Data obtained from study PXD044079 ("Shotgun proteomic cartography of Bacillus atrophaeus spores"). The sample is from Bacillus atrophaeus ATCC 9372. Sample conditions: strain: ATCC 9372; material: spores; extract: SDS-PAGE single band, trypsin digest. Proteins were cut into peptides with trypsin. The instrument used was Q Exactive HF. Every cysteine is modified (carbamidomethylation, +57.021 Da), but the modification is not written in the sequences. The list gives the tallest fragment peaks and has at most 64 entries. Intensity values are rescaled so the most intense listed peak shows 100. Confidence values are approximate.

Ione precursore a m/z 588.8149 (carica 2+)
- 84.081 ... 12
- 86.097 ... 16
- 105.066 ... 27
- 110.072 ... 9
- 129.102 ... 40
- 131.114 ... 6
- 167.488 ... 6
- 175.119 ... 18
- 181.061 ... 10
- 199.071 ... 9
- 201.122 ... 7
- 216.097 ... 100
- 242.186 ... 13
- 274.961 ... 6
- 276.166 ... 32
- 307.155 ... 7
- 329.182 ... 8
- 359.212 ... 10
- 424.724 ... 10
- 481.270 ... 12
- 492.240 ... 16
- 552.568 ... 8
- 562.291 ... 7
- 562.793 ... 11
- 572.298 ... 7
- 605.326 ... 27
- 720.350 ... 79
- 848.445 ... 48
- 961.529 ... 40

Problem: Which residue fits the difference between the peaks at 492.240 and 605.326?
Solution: For a gap of 113.086, the match is leucine or isoleucine (L/I), with residue mass 113.084.

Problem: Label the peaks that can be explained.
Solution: 84.08 imm K-NH3, 86.10 imm L/I, 175.12 y1, 199.07 b2-NH3, 201.12 LS internal, 216.10 b2, 242.19 LK internal, 276.17 y2, 329.18 b3, 424.72 y7++, 481.27 y8++, 492.24 y4, 572.30 b5, 605.33 y5, 720.35 y6, 848.45 y7, 961.53 y8

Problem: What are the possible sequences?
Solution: SQLKDLSETR
Estimated probability: 0.99

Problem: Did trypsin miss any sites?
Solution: Missed sites: 1, after K4.

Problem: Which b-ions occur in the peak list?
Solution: b2, b3 and b5.

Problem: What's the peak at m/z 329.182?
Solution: That peak, m/z 329.182, is b3: the first 3 residues (SQL), charge 1+.